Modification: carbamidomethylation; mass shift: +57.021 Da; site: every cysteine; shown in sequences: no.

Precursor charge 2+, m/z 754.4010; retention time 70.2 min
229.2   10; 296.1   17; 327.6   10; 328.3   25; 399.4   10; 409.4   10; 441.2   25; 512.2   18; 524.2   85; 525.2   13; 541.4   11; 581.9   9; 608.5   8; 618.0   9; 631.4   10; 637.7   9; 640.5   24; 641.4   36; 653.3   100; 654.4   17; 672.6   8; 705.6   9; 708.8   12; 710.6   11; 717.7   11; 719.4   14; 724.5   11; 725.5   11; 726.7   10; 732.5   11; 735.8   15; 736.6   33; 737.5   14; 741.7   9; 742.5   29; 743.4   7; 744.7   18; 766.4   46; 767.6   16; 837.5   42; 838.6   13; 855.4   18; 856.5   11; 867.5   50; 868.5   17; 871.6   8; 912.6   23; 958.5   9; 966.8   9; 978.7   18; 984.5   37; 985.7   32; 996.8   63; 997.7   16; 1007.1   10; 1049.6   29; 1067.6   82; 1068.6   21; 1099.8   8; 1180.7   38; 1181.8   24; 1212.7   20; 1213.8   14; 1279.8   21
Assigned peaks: 296.1 [y2], 409.4 [y3], 524.2 [y4], 653.3 [y5], 766.4 [y6], 867.5 [y7], 996.8 [y8], 1067.6 [y9], 1180.7 [y10], 1279.8 [y11], 640.5 [y11²⁺], 229.2 [b2], 328.3 [b3], 441.2 [b4], 512.2 [b5], 641.4 [b6], 742.5 [b7], 855.4 [b8], 984.5 [b9], 1099.8 [b10], 1212.7 [b11], 1049.6 [y9-H2O], 724.5 [b7-H2O], 837.5 [b8-H2O], 525.2 [y4 13C], 654.4 [y5 13C], 743.4 [b7 13C], 767.6 [y6 13C], 838.6 [b8-H2O 13C], 856.5 [b8 13C], 868.5 [y7 13C], 997.7 [y8 13C], 1068.6 [y9 13C], 1181.8 [y10 13C], 1213.8 [b11 13C]
First choice: DIVIAETLEDLDR(+6)
Confidence: near certain, 99%
Chemical formula: C58[13C]6H108N16O25; Calculated mass: 1506.7873 Da; Explained intensity: 73%; Backbone bonds with an ion: 10 of 12; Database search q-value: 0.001; Protein's organism: Homo sapiens; Order not fixed by the main ion series: D1-I2, D12-R13

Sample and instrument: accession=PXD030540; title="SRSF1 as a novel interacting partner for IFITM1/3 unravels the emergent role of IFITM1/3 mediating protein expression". The sample originates from Homo sapiens. Sample conditions: strain: SiHa; material: cell lysate streptavidin pull-down eluate; time: 24 h after transfection; extract: streptavidin affinity purification; silac mix: SBP-IFITM1 pull-down vs SBP-empty vector pull-down. Enzyme: trypsin. The instrument was LTQ Orbitrap Elite, and the fragmentation method was CID. Low-resolution MS/MS; allow 0.5 m/z on fragment masses.